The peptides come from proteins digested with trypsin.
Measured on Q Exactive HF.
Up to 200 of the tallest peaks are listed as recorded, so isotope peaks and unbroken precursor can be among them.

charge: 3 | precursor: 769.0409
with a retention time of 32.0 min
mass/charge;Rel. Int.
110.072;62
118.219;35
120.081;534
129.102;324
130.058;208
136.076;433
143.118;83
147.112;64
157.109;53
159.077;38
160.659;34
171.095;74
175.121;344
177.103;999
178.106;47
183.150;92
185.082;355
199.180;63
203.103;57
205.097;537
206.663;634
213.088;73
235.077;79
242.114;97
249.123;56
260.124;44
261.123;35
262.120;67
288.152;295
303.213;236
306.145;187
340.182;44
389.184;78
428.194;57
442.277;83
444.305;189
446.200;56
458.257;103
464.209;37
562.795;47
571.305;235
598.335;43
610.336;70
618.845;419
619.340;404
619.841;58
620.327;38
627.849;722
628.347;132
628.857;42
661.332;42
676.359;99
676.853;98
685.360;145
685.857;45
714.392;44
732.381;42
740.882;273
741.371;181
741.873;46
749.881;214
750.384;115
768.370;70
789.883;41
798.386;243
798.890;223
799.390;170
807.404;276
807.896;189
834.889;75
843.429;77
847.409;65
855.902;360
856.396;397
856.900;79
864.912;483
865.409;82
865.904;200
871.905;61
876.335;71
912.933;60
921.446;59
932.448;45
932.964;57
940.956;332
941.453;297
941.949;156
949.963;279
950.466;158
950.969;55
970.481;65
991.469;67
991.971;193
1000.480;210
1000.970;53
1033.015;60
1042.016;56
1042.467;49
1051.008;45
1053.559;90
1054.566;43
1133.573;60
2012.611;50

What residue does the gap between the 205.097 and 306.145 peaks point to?
The two peaks differ by 101.048; this matches threonine (T), residue mass 101.048.

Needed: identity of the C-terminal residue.
That is arginine (R).

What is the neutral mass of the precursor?
With 1.00728 as the proton mass, (m/z − 1.00728) × 3 = 2304.101 Da.

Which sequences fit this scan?
GFTTGIDDEDLPEEARDRIR
Match confidence: 0.99

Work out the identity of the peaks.
120.081 immonium F | 157.109 y1-H2O | 159.077 int TG | 175.121 y1 | 177.103 a2 | 178.106 a2 isotope | 203.103 int TT | 205.097 b2 | 242.114 int TTG-H2O | 249.123 int FT | 260.124 int TTG | 306.145 b3 | 389.184 b4-H2O | 444.305 y3 | 446.200 b5-H2O | 458.257 y7 2+ | 464.209 b5 | 562.795 y9-NH3 2+ | 571.305 y9 2+ | 618.845 y10-H2O 2+ | 627.849 y10 2+ | 628.347 y10 2+ isotope | 676.359 y11-H2O 2+ | 685.360 y11 2+ | 685.857 y11 2+ isotope | 740.882 y12-H2O 2+ | 741.371 y12-NH3 2+ | 741.873 y12-NH3 2+ isotope | 749.881 y12 2+ | 750.384 y12 2+ isotope | 798.386 y13-H2O 2+ | 798.890 y13-H2O 2+ isotope | 799.390 y13-H2O 2+ 2nd isotope | 807.404 y13 2+ | 855.902 y14-H2O 2+ | 856.396 y14-H2O 2+ isotope | 856.900 y14-H2O 2+ 2nd isotope | 864.912 y14 2+ | 865.409 y14 2+ isotope | 912.933 y15-NH3 2+ | 921.446 y15 2+ | 940.956 y16-H2O 2+ | 941.453 y16-H2O 2+ isotope | 941.949 y16-H2O 2+ 2nd isotope | 949.963 y16 2+ | 950.466 y16 2+ isotope | 950.969 y16 2+ 2nd isotope | 991.469 y17-H2O 2+ | 991.971 y17-NH3 2+ | 1000.480 y17 2+ | 1042.016 y18-H2O 2+ | 1051.008 y18 2+